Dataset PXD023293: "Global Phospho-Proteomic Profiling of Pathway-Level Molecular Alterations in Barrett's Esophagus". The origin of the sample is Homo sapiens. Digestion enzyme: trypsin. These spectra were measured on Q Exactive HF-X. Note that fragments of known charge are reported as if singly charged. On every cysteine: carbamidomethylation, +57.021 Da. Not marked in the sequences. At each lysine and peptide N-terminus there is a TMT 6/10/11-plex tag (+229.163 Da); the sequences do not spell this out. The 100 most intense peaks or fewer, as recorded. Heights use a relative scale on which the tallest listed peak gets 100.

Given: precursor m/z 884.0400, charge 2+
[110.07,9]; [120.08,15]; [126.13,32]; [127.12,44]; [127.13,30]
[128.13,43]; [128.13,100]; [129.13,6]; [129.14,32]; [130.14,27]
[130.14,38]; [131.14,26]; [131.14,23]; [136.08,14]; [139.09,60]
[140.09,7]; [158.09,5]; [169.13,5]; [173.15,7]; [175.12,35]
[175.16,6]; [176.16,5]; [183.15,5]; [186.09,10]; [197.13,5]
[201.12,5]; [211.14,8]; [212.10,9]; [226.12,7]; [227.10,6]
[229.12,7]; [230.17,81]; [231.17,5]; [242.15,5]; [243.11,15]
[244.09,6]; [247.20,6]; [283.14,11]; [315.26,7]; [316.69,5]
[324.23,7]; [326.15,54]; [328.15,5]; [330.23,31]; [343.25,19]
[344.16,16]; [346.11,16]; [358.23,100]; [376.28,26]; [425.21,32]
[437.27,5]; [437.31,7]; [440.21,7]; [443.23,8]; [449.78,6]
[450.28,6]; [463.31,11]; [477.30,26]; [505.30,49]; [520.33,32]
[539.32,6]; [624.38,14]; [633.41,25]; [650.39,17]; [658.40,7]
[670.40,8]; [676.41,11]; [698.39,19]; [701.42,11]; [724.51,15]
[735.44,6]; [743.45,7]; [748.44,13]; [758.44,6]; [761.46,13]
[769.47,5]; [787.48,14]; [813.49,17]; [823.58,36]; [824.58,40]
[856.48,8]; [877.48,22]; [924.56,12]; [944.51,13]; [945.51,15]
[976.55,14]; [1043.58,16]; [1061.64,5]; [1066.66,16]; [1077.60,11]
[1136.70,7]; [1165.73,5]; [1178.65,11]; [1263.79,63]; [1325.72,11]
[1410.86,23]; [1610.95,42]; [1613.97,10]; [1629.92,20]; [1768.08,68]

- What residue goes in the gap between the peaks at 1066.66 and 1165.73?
  The step is 99.07; valine (V) has residue mass 99.07 and matches it.

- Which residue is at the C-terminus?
  R, that is, arginine.

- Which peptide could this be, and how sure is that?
  QFPVGADVPLLILR
Confidence: very high

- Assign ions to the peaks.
  120.08	immonium F
126.13	tag reporter
127.12	tag reporter
127.13	tag reporter
128.13	tag reporter
128.13	tag reporter
129.13	tag reporter
129.14	tag reporter
130.14	tag reporter
130.14	tag reporter
131.14	tag reporter
131.14	tag reporter
158.09	y1-NH3
175.12	y1
230.17	intact tag
231.17	intact tag 13C
244.09	internal GAD
324.23	internal PLL
330.23	a1
358.23	b1
437.31	internal PLLI
440.21	internal PVGAD
477.30	a2
505.30	b2
701.42	b4
724.51	y6
758.44	b5
823.58	y7
944.51	b7
945.51	b7 13C
1043.58	b8
1066.66	y10
1165.73	y11

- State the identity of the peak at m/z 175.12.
  The peak at m/z 175.12 is assigned to y1, which represents the last residue (R), charge 1+.